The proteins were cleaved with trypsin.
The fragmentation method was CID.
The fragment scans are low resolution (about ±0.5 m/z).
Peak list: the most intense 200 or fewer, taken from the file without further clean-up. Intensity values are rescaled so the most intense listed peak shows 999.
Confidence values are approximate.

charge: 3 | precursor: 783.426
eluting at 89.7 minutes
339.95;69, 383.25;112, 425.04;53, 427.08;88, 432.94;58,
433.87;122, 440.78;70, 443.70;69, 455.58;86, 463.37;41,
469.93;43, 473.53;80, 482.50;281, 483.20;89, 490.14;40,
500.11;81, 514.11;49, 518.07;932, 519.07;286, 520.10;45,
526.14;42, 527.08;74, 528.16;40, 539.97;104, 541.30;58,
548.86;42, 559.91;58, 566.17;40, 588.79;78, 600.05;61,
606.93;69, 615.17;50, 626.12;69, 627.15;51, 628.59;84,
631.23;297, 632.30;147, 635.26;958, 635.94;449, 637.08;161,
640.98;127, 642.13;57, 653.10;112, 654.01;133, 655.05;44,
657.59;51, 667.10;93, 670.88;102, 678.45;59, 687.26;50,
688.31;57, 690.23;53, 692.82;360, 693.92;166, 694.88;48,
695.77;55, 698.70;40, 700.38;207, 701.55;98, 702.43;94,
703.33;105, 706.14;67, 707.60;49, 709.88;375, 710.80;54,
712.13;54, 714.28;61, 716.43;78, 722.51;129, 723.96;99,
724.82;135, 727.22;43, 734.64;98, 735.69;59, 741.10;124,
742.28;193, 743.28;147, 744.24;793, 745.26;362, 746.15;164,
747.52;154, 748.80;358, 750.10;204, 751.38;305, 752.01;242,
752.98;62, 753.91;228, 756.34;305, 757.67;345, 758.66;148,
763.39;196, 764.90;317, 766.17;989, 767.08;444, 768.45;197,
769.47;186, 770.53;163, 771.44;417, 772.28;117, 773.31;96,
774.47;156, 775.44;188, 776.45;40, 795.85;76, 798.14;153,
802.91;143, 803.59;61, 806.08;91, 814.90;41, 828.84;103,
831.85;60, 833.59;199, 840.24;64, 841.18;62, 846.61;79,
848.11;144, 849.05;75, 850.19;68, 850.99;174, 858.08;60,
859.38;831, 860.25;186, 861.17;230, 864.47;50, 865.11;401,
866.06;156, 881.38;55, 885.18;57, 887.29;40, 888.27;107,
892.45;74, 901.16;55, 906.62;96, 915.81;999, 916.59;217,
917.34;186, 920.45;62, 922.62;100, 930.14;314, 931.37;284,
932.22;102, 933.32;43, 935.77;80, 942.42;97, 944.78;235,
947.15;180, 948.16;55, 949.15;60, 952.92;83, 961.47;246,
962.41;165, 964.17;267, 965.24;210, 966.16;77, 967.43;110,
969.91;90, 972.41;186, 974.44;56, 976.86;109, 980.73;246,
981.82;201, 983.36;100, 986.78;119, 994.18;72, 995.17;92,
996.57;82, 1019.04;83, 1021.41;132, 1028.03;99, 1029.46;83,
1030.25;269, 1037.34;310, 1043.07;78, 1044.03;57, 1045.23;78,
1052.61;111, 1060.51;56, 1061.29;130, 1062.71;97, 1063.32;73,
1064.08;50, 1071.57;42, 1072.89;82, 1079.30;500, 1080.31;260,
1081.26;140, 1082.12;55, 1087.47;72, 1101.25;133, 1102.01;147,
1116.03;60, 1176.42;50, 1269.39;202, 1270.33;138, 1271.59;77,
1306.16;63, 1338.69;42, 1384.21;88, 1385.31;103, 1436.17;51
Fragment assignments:
915.81: b17(2+)
766.17: b7
635.26: y11(2+)
518.07: y4
859.38: y7 or b16(2+)
744.24: y6
1079.30: b10
767.08: b7 13C
865.11: b8
709.88: b13(2+)
692.82: y12(2+)
930.14: y8
1037.34: b19(2+)
631.23: y5
519.07: y4 13C
1080.31: b10 13C
961.47: y17(2+)
1269.39: y11
742.28: y13(2+)
866.06: b8 13C
632.30: y5 13C
802.91: b15(2+)
1270.33: y11 13C
653.10: b12(2+)
427.08: b4
1176.42: b11
Peptide call: QLNAPLEVVDPEIADIIELEK
Match probability: 98%
PTMs: none | Calculated mass: 2347.2523 Da | Explained intensity: 35% | Cleavages seen: 12 of 20 | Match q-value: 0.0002 | Observed mass: 2347.256 Da